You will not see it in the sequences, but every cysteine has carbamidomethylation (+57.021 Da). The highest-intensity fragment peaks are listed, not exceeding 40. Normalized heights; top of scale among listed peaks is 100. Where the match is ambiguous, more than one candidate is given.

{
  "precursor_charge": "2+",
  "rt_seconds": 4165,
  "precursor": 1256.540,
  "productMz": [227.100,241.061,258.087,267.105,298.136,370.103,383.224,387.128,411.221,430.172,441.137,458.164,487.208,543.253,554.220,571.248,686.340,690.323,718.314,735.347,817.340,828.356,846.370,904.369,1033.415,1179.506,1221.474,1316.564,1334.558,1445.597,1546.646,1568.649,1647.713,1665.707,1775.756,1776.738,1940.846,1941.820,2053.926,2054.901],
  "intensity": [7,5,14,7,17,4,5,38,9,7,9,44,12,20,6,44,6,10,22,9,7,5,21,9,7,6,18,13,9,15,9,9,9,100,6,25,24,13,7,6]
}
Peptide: CPEALFQPSFLGMESCGIHETT as its M+1 isotope (90%)
PTMs: only the fixed ones
Chemical formula: C108H163N27O36S3
Calculated mass: 2510.0916 Da
Intensity explained: 84%
Neutral mass: 2511.065 Da (M+1 peak)
Order not shown by the fragments: C1-P2, S9-F10, G12-M13, C16-I18, H19-T22
Marked peaks: 1665.707 = y15; 458.164 = b4; 571.248 = b5; 387.128 = b3; 1776.738 = y16-NH3; 1940.846 = y17; 718.314 = b6; 846.370 = b7; 543.253 = a5; 1221.474 = y11; 298.136 = internal PEA; 258.087 = b2; 487.208 = y4; 690.323 = a6; 904.369 = y8; 1568.649 = y14; 1334.558 = y12; 411.221 = internal PEAL; 1647.713 = y15-H2O; 1033.415 = y9; 430.172 = a4; 2053.926 = y18; 267.105 = internal HE; 817.340 = y7; 227.100 = internal PE; 1775.756 = y16-H2O; 686.340 = internal PEALFQ; 828.356 = b7-H2O

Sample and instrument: The sample originates from Homo sapiens. Conditions of this sample: strain: HCA2-hTert; material: primary fibroblasts; genotype: wild type; treatment: heavy SILAC labeling (13C6 Arg, 13C6 Lys); time: 4 days of labeling; medium: SILAC MEM with 15% dialyzed FBS; setting: confluent quiescent culture; fraction: 5. Fragmentation | HCD.